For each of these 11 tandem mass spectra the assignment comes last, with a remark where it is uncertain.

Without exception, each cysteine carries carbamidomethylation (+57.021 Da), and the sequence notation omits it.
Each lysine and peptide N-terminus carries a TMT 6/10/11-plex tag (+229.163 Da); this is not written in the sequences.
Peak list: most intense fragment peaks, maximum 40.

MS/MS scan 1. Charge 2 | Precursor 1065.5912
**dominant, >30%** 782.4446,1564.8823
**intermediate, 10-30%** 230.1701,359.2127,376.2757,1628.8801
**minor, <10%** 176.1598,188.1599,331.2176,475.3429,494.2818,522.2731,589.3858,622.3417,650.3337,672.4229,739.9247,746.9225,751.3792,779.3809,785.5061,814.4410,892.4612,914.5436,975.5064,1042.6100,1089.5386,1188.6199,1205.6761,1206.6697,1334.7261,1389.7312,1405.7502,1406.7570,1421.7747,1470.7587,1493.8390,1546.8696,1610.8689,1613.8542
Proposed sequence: no confident match

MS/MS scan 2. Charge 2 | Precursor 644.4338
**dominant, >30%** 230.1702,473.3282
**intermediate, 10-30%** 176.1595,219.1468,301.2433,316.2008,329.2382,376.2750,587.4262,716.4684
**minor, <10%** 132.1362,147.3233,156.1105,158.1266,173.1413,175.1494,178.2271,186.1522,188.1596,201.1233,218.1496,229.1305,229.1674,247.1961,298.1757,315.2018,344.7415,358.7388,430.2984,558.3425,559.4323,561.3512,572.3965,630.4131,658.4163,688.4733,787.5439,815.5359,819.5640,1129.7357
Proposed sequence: not identified

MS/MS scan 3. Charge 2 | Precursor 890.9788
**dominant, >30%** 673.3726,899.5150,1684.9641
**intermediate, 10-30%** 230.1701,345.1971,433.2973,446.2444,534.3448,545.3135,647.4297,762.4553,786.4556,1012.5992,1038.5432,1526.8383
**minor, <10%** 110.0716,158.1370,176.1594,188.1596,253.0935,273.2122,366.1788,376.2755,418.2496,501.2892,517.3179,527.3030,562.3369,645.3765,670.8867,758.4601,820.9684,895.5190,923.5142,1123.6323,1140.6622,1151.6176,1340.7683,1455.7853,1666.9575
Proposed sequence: unidentified

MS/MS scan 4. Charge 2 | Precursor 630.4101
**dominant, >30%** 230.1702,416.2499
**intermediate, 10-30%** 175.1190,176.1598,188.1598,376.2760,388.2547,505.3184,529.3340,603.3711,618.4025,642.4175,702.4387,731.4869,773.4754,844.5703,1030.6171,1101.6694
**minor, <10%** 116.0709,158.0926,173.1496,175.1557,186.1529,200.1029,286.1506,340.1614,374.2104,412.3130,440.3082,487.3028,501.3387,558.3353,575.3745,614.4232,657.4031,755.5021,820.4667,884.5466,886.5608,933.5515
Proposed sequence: no peptide assigned

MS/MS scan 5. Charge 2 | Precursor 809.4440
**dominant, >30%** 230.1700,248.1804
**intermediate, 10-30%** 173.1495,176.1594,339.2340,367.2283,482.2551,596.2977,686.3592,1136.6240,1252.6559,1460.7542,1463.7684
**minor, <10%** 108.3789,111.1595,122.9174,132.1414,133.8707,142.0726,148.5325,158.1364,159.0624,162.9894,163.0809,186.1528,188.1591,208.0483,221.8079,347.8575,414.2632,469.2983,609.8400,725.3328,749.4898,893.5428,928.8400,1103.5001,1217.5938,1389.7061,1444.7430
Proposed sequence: unidentified

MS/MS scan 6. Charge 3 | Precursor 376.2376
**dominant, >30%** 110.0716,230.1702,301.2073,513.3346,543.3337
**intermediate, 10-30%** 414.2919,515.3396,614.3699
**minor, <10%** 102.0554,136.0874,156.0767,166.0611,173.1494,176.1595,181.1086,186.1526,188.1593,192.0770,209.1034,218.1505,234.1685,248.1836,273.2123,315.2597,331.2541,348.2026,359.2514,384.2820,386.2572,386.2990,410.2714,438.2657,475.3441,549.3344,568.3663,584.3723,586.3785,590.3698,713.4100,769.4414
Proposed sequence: unassigned

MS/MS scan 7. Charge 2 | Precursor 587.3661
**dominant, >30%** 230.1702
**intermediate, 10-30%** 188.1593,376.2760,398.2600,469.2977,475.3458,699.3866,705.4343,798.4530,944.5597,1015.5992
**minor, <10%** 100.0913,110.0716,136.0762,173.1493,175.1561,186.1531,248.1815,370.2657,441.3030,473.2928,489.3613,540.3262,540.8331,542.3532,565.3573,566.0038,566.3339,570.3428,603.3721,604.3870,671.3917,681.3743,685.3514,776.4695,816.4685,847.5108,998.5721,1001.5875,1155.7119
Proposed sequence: PAATEVK
Reliability: 90%
Modified residues: only the fixed ones
Error: +0.5 ppm
Backbone bonds with an ion: 6 of 6
Explained peaks: 376.28 = y1, 475.35 = y2, 604.39 = y3, 705.43 = y4, 776.47 = y5, 847.51 = y6, 398.26 = b2, 469.30 = b3, 570.34 = b4, 699.39 = b5, 798.45 = b6, 681.37 = b5-18, 370.27 = a2, 441.30 = a3, 542.35 = a4, 671.39 = a5, 230.17 = cleaved tag

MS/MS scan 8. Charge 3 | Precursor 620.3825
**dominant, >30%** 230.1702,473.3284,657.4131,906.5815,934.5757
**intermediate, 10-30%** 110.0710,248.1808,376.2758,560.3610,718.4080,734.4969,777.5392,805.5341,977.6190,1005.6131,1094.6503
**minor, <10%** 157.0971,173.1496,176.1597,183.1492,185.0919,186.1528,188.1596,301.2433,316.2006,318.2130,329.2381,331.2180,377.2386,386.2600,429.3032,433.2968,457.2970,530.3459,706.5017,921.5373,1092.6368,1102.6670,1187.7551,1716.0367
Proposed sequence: not identified

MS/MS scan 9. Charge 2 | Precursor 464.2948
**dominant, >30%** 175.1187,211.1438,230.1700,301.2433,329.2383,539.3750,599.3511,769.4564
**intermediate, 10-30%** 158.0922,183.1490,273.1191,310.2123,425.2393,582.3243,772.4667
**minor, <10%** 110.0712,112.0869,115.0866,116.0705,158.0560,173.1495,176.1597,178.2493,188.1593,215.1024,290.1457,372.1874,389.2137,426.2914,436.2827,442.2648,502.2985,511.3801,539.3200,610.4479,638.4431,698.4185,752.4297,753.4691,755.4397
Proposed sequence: none found

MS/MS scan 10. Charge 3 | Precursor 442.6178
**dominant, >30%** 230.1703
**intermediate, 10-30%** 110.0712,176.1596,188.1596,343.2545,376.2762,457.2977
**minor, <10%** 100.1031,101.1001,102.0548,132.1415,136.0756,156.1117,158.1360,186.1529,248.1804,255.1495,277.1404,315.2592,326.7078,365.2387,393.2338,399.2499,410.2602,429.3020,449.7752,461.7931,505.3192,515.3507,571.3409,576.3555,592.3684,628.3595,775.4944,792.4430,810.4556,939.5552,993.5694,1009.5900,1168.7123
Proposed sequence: unknown

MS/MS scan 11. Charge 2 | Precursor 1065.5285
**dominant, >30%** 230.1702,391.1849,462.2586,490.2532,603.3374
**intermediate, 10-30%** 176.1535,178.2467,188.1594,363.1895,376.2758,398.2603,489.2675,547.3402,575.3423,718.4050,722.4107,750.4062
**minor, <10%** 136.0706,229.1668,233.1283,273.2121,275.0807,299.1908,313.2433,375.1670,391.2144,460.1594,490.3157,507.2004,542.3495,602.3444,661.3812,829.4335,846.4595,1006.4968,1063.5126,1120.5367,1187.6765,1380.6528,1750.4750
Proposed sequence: unknown

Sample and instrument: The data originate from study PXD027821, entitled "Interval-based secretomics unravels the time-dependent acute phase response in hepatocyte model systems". Sample origin: Homo sapiens. The study measures time-resolved protein secretion of the hepatocyte cell lines HepG2 and HepaRG after acute-phase stimulation with IL1b or IL6, using short serum-free collection windows over several days. It also tests ADAM and matrix metalloprotease inhibitors, such as TAPI-0, for their effect on cell surface shedding. Samples were multiplexed with TMT labels. Proteins were proteolysed with trypsin. Note that the instrument was Q Exactive.